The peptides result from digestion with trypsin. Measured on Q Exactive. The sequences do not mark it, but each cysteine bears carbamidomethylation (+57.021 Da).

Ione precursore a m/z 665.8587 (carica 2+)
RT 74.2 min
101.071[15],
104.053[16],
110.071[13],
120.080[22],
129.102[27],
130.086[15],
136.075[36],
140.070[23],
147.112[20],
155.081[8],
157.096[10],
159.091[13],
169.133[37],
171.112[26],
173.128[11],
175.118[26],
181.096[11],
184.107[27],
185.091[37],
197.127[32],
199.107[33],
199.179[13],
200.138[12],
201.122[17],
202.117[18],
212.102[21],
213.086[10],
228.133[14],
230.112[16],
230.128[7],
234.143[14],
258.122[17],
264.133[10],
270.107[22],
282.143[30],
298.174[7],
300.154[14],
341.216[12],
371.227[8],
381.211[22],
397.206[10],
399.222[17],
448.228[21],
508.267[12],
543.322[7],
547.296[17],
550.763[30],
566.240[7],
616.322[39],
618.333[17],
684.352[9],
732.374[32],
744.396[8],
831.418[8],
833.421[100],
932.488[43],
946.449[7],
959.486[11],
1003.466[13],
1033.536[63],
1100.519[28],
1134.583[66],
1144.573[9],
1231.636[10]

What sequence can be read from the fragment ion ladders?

The neutral mass of the precursor (m/z 665.8587, 2+) is 1329.703 Da.

Reading the y ions from the C-terminus, with water plus a proton (19.018) as the start:
y1 175.118: +156.100 = R
y3 448.228: +273.110 = a gap that may be C(+57.02) + L/I, or S + W (this step gives no order)
y4 547.296: +99.068 = V
y5 618.333: +71.037 = A
y6 732.374: +114.041 = N
y7 833.421: +101.047 = T
y8 932.488: +99.067 = V
y9 1033.536: +101.048 = T
y10 1134.583: +101.047 = T
y11 1231.636: +97.053 = P
From: last y ion; to: whole peptide (MH+); difference: 99.07 = V

b ladder, starting at 1.007 for a proton, read from the N-terminus:
b2 197.127: +196.120 = a gap that may be P + V (this step gives no order)
b3 298.174: +101.047 = T
b4 399.222: +101.048 = T

Putting the steps together: VPTTVTNAV[273.110]R. This is not a full sequence.

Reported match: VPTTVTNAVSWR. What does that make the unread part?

273.110: SW, 273.111 by calculation
The peptide's calculated mass is 1329.704 Da.

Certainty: confident
Ions assigned: 833.421: y_7 | 1134.583: y_10 | 1033.536: y_9 | 932.488: y_8 | 616.322: y_11^2 | 169.133: a_2 | 199.107: internal PT | 732.374: y_6 | 197.127: b_2 | 282.143: internal PTT-H2O | 175.118: y_1 | 171.112: internal AV | 381.211: b_4-H2O | 448.228: y_3 | 618.333: y_5 | 201.122: internal TV | 399.222: b_4 | 547.296: y_4 | 300.154: internal PTT | 159.091: W immonium | 508.267: y_9-H2O^2 | 181.096: internal PT-H2O | 173.128: internal TV-CO | 1231.636: y_11 | 371.227: a_4 | 298.174: b_3